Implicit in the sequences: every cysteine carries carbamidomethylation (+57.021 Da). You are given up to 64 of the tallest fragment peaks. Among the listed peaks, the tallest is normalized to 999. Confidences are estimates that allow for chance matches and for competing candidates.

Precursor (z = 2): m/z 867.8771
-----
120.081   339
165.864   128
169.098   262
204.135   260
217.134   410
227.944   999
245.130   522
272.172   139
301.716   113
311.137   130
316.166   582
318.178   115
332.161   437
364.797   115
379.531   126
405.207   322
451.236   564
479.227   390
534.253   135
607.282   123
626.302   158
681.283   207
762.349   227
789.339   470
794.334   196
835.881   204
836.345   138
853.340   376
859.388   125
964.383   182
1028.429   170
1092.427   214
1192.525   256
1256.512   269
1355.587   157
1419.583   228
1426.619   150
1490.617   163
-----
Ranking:
#1 FPAYFQQGDM(ox)ESNGK: almost certain
Calculated monoisotopic mass: 1733.7355 Da
Precursor error: +2.4 ppm
Share of listed intensity explained: 76%
Measured neutral mass: 1733.740 Da
Order not shown by the fragments: G8-D9, G14-K15
Fragment assignments: 316.17 (b3); 451.24 (a4); 245.13 (b2); 789.34 (y8-CH4SO); 332.16 (int(PAY)); 217.13 (a2); 479.23 (b4); 853.34 (y8); 120.08 (imm(F)); 405.21 (y4); 1256.51 (y11); 169.10 (int(PA)); 204.14 (y2); 1192.53 (y11-CH4SO); 1419.58 (y12); 1092.43 (y10-NH3); 681.28 (y6); 835.88 (parent-CH4SO^2); 794.33 (y14^2); 964.38 (y9-NH3); 1490.62 (y13); 626.30 (b5); 1355.59 (y12-CH4SO); 1426.62 (y13-CH4SO); 534.25 (y5); 311.14 (int(YF)); 318.18 (y3)

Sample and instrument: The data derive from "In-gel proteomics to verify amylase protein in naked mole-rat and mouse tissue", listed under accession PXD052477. The study's record names Mus musculus and Heterocephalus glaber. The study asks how naked mole-rat hearts handle glycogen under anoxia and whether amylase protein is present in naked mole-rat and mouse organs. Heart, liver and brain homogenates from both species were separated by SDS-PAGE, and bands in the expected amylase size ranges were excised and analysed by proteomics to verify amylase. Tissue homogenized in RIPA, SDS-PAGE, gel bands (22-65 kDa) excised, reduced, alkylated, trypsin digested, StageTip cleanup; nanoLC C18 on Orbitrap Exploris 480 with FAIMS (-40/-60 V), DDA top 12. Experimental condition: extract: in-gel tryptic digest. The digesting enzyme was trypsin. The instrument in this experiment was Orbitrap Exploris 480; ions were fragmented by HCD.